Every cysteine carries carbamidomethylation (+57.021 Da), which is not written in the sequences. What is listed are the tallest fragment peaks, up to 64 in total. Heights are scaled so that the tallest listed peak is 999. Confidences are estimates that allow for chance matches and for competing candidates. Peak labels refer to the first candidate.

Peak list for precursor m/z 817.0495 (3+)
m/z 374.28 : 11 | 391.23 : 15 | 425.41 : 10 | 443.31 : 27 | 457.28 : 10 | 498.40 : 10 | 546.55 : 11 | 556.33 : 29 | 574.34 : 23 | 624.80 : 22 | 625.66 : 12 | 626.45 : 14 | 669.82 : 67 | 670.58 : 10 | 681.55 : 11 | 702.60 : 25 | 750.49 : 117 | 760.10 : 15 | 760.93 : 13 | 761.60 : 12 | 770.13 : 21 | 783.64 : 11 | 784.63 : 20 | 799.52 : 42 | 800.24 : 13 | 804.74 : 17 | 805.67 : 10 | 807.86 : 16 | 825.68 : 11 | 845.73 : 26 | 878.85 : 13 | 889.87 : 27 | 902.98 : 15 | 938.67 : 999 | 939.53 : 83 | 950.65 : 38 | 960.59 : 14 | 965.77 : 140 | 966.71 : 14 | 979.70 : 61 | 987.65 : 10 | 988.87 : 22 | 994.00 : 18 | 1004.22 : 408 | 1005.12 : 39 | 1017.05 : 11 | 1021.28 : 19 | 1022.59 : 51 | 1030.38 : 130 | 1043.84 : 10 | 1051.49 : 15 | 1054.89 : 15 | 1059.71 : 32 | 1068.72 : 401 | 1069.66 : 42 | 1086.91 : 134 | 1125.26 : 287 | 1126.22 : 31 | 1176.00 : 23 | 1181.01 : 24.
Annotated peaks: 889.87: y15++; 938.67: y16++; 1004.22: y17++; 669.82: y17+++; 1068.72: y18++; 1125.26: y19++; 750.49: y19+++; 443.31: b4+; 574.34: b5+; 556.33: b5-H2O+
Proposed peptides:
1. VTIEMPEEYMGDIMGDVTSR(+10.01)R(+10.01) (confidence 90%)
PTMs: a heavy SILAC label on R20 and a heavy SILAC label on R21; Calculated monoisotopic mass: 2448.1238 Da; Error: +1.2 ppm; Intensity explained: 63%; Bonds covered: 5 of 20; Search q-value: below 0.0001; Source protein: Elongation factor G (fusA, A6QEJ9); Neutral mass: 2448.127 Da; Residues the ladder does not order: V1-T2, E7-R21

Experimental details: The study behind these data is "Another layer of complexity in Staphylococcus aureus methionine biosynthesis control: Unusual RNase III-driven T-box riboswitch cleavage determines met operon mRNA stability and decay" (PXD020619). Origin (species): Staphylococcus aureus subsp. aureus str. Newman. Peptides were generated by digestion with trypsin. The fragments were produced by CID. Fragment tolerance: 0.5 m/z.